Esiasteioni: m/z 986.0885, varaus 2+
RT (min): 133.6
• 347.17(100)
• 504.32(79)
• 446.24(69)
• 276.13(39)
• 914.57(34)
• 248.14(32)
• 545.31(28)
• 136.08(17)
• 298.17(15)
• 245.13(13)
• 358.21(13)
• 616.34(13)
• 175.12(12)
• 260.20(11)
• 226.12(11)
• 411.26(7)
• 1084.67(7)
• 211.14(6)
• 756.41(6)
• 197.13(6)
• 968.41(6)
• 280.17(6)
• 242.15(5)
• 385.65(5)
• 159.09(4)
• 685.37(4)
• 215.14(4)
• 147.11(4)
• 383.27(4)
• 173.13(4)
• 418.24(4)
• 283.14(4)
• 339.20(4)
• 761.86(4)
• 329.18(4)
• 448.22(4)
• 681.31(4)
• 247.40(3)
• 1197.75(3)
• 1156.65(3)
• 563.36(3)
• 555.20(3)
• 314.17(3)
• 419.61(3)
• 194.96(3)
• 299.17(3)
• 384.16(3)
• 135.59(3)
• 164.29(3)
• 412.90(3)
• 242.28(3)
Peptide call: (cam)-AFAVVASALGIPSLLPFLK, probability 75%
Assignments: [(347.17, "b3"), (504.32, "y4"), (446.24, "b4"), (276.13, "b2"), (914.57, "y8"), (248.14, "a2"), (545.31, "b5"), (298.17, "IPS internal"), (245.13, "PF internal"), (358.21, "LPF internal"), (616.34, "b6"), (260.20, "y2"), (411.26, "IPSL internal"), (1084.67, "y10"), (211.14, "IP internal"), (756.41, "b8-H2O"), (280.17, "IPS-H2O internal"), (242.15, "ALG internal"), (685.37, "b7-H2O"), (147.11, "y1"), (418.24, "a4"), (329.18, "VASA internal"), (1197.75, "y11")]

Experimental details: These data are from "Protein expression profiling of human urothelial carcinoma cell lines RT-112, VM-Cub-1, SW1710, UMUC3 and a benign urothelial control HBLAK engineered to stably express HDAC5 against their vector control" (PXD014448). This sample is of Homo sapiens origin. Conditions of this sample: strain: UM-UC-3; material: cultured cells; genotype: empty vector control; health: urothelial carcinoma; medium: DMEM GlutaMAX with 10% fetal calf serum. Protein digestion was performed with trypsin. Fragmentation by HCD; spectra measured on Q Exactive.